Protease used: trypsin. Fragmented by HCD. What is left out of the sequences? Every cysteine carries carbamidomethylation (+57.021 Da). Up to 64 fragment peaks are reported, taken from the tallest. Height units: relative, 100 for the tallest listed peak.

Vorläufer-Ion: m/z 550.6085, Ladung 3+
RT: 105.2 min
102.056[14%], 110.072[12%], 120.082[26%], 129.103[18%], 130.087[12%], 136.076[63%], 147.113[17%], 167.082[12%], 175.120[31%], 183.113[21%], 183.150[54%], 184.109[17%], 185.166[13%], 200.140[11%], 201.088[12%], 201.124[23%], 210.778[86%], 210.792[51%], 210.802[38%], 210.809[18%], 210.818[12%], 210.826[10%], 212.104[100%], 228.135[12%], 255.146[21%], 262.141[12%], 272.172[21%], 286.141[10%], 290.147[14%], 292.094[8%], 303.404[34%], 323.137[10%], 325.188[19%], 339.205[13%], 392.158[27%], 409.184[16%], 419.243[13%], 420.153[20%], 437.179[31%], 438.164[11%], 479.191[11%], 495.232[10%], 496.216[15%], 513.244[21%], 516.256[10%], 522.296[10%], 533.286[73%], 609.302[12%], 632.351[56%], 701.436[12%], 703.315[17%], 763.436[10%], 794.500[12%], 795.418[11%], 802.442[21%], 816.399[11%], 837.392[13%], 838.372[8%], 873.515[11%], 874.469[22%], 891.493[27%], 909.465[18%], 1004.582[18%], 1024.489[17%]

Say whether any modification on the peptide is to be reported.
The answer is no.

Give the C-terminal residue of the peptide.
Arginine, symbol R.

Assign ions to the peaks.
175.120 y1+
272.172 y2+
419.243 y3+
533.286 y4+
632.351 y5+
795.418 y6+
909.465 y7+
1024.489 y8+
228.135 b2+
513.244 b5+
255.146 y2-NH3+
516.256 y4-NH3+
495.232 b5-H2O+
496.216 b5-NH3+
609.302 b6-NH3+
837.392 b8-H2O+
838.372 b8-NH3+
200.140 a2+
120.082 imm(F)
136.076 imm(Y)

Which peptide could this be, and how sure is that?
QVGNNIDNYVNFPR - secure

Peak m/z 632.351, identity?
Ion y5+ is the peak at m/z 632.351: the last 5 residues (VNFPR), charge 1+.

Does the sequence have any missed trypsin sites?
None present.

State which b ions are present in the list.
b2 and b5.